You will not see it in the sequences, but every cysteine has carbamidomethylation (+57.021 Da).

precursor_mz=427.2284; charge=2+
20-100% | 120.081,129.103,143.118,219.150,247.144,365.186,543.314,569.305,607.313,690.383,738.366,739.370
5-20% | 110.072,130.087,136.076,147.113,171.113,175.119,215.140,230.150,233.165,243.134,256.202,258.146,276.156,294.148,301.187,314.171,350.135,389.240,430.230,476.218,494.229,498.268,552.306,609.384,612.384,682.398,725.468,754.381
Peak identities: 147.113 (y1 +K); 294.148 (y2 +M[Oxidation]); 365.186 (y3 +A); 494.229 (y4 +E); 607.313 (y5 +L); 754.381 (y6 +F); 247.144 (b2 +VF); 129.103 (y1-18); 130.087 (y1-17); 230.150 (y2-64); 301.187 (y3-64); 430.230 (y4-64); 476.218 (y4-18); 543.314 (y5-64); 690.383 (y6-64); 219.150 (a2); 215.140 (internal-LE-28); 243.134 (internal-LE); 314.171 (internal-LEA); 120.081 (imm. F)
Rank 1: VFLEAM[Oxidation]K
Assignment confidence: 0.99
Also possible: n/a
Modified residues: oxidation on M6; Precursor error: +0.8 ppm; Explained intensity: 66%; Bond coverage: 6 of 6; Protein: T-cell-specific guanine nucleotide triphosphate-binding protein 1 (Tgtp1, Q62293); Protein's organism: Mus musculus; Observed mass: 852.442 Da

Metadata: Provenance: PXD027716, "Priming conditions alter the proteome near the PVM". The sample is from Mus musculus. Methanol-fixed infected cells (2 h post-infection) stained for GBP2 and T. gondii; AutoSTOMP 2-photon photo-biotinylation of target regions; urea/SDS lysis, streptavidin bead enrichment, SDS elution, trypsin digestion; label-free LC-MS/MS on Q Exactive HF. Protein cleavage by trypsin. Instrument used: Q Exactive HF. Fragmentation used: HCD.